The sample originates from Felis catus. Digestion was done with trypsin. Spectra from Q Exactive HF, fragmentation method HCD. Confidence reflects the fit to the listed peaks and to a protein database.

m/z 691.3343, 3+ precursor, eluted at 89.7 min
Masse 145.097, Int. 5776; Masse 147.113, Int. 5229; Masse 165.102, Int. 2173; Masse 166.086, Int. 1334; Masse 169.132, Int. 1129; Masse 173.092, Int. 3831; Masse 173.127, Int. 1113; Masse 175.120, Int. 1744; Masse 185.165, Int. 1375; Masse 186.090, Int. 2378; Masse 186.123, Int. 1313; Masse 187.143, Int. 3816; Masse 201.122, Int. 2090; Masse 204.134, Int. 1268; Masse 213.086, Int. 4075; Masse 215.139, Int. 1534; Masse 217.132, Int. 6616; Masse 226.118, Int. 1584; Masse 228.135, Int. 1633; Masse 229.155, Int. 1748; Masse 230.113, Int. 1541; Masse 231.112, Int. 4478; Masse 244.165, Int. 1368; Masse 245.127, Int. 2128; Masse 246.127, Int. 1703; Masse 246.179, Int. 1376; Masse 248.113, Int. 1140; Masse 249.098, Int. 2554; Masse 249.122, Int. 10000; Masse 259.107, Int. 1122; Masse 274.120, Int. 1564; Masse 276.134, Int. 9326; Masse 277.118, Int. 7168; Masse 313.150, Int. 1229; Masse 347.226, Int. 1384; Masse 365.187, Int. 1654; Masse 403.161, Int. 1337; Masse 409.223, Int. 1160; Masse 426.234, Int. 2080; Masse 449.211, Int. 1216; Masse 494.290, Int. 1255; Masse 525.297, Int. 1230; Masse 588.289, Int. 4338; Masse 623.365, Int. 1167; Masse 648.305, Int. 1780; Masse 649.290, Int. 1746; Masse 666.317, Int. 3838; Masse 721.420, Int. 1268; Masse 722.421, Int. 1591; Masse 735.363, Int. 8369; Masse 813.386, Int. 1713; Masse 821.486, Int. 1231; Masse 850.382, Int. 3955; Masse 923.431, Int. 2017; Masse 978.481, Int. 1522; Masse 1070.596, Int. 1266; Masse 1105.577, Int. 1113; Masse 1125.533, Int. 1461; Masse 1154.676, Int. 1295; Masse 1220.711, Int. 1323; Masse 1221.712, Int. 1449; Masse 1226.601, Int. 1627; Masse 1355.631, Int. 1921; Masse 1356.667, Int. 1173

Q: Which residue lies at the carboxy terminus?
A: Residue: arginine (R).

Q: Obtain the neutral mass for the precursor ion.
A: 2070.981 Da. Working: subtract the proton mass 1.00728 from the m/z, then multiply by 3.

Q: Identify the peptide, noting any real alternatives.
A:
1. TAGTIC[Carbamidomethyl]LETFKDFPQMGR, secure, 99%

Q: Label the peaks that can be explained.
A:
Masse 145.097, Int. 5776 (a2); Masse 147.113, Int. 5229 (n/a); Masse 165.102, Int. 2173 (n/a); Masse 166.086, Int. 1334 (n/a); Masse 169.132, Int. 1129 (n/a); Masse 173.092, Int. 3831 (b2); Masse 173.127, Int. 1113 (n/a); Masse 175.120, Int. 1744 (y1); Masse 185.165, Int. 1375 (n/a); Masse 186.090, Int. 2378 (n/a); Masse 186.123, Int. 1313 (n/a); Masse 187.143, Int. 3816 (n/a); Masse 201.122, Int. 2090 (n/a); Masse 204.134, Int. 1268 (n/a); Masse 213.086, Int. 4075 (n/a); Masse 215.139, Int. 1534 (n/a); Masse 217.132, Int. 6616 (n/a); Masse 226.118, Int. 1584 (n/a); Masse 228.135, Int. 1633 (n/a); Masse 229.155, Int. 1748 (n/a); Masse 230.113, Int. 1541 (b3); Masse 231.112, Int. 4478 (n/a); Masse 244.165, Int. 1368 (n/a); Masse 245.127, Int. 2128 (n/a); Masse 246.127, Int. 1703 (y4(2+)); Masse 246.179, Int. 1376 (n/a); Masse 248.113, Int. 1140 (n/a); Masse 249.098, Int. 2554 (n/a); Masse 249.122, Int. 10000 (n/a); Masse 259.107, Int. 1122 (n/a); Masse 274.120, Int. 1564 (n/a); Masse 276.134, Int. 9326 (n/a); Masse 277.118, Int. 7168 (n/a); Masse 313.150, Int. 1229 (b4-H2O); Masse 347.226, Int. 1384 (n/a); Masse 365.187, Int. 1654 (n/a); Masse 403.161, Int. 1337 (int C[Carbamidomethyl]LE); Masse 409.223, Int. 1160 (n/a); Masse 426.234, Int. 2080 (b5-H2O); Masse 449.211, Int. 1216 (n/a); Masse 494.290, Int. 1255 (n/a); Masse 525.297, Int. 1230 (n/a); Masse 588.289, Int. 4338 (y5); Masse 623.365, Int. 1167 (n/a); Masse 648.305, Int. 1780 (n/a); Masse 649.290, Int. 1746 (n/a); Masse 666.317, Int. 3838 (n/a); Masse 721.420, Int. 1268 (n/a); Masse 722.421, Int. 1591 (n/a); Masse 735.363, Int. 8369 (y6); Masse 813.386, Int. 1713 (n/a); Masse 821.486, Int. 1231 (n/a); Masse 850.382, Int. 3955 (y7); Masse 923.431, Int. 2017 (n/a); Masse 978.481, Int. 1522 (y8); Masse 1070.596, Int. 1266 (n/a); Masse 1105.577, Int. 1113 (n/a); Masse 1125.533, Int. 1461 (y9); Masse 1154.676, Int. 1295 (n/a); Masse 1220.711, Int. 1323 (n/a); Masse 1221.712, Int. 1449 (n/a); Masse 1226.601, Int. 1627 (y10); Masse 1355.631, Int. 1921 (y11); Masse 1356.667, Int. 1173 (n/a)

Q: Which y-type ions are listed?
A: y1, y4, y5, y6, y7, y8, y9, y10 and y11.

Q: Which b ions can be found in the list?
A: b2 and b3.

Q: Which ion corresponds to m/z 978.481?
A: What appears at m/z 978.481 is y8, namely the last 8 residues (KDFPQMGR), charge 1+.

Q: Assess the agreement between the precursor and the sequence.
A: m/z calculated: 691.3362. Resulting error: -2.7 ppm.